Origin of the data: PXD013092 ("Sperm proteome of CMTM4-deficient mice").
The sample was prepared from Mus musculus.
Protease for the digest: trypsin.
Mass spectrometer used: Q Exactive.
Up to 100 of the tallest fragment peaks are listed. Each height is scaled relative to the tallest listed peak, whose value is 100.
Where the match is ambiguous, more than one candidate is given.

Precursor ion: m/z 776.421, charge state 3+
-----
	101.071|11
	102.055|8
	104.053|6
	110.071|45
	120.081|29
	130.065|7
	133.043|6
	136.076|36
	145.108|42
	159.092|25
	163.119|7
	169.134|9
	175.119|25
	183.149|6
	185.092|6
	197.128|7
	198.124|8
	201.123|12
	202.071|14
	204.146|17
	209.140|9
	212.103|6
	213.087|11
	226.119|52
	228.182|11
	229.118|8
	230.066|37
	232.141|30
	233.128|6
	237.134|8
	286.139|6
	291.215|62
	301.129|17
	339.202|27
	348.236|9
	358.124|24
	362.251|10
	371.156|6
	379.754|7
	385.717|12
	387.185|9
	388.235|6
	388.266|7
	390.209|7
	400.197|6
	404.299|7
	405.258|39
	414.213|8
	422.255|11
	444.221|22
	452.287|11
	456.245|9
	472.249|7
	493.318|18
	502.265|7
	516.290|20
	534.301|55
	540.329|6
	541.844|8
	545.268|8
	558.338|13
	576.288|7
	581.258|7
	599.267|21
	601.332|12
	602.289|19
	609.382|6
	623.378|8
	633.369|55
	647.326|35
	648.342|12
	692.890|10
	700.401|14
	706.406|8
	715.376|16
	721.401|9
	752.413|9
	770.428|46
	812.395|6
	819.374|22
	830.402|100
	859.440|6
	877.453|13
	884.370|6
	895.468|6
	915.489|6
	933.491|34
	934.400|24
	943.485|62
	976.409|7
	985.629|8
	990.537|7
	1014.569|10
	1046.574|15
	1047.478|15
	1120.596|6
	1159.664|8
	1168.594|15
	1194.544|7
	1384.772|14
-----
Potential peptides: {"(itraq4)-SPDTGLDLPQLLYHVENK(itraq4)": "99%"}
Modified residues: an iTRAQ 4-plex tag on the N-terminus and an iTRAQ 4-plex tag on K18
Chemical formula: C99[13C]6H167N25[15N]2O32
Calculated monoisotopic mass: 2326.2412 Da
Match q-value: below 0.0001
Source protein: Inositol polyphosphate 1-phosphatase (Inpp1, P49442)
Organism: Mus musculus
Neutral mass: 2326.241 Da
Peaks accounted for: 830.402 -> b7, 291.215 -> y1, 943.485 -> b8, 633.369 -> y4, 534.301 -> y3, 226.119 -> internal PQ, 770.428 -> y5, 110.071 -> immonium H, 145.108 -> tag ion, 405.258 -> y2, 136.076 -> immonium Y, 933.491 -> y6, 232.141 -> b1, 339.202 -> internal LPQ, 444.221 -> b3, 599.267 -> internal PDTGLD, 516.290 -> y3-H2O, 602.289 -> b5, 301.129 -> internal YH, 204.146 -> a1, 715.376 -> b6, 1046.574 -> y7, 1168.594 -> b10, 1384.772 -> y10, 385.717 -> y5++, 201.123 -> internal LD-CO, 213.087 -> internal PD, 452.287 -> internal LPQL, 101.071 -> immonium Q, 692.890 -> y10++, 387.185 -> internal DTGL, 209.140 -> internal HV-CO, 752.413 -> y5-H2O, 229.118 -> internal LD, 414.213 -> internal LYH, 237.134 -> internal HV, 545.268 -> b4, 198.124 -> internal PQ-CO, 1159.664 -> y8, 102.055 -> immonium E, 185.092 -> internal PD-CO, 400.197 -> internal YHV, 388.235 -> y2-NH3, 812.395 -> b7-H2O, 286.139 -> internal GLD, 915.489 -> y6-H2O, 371.156 -> internal PDTG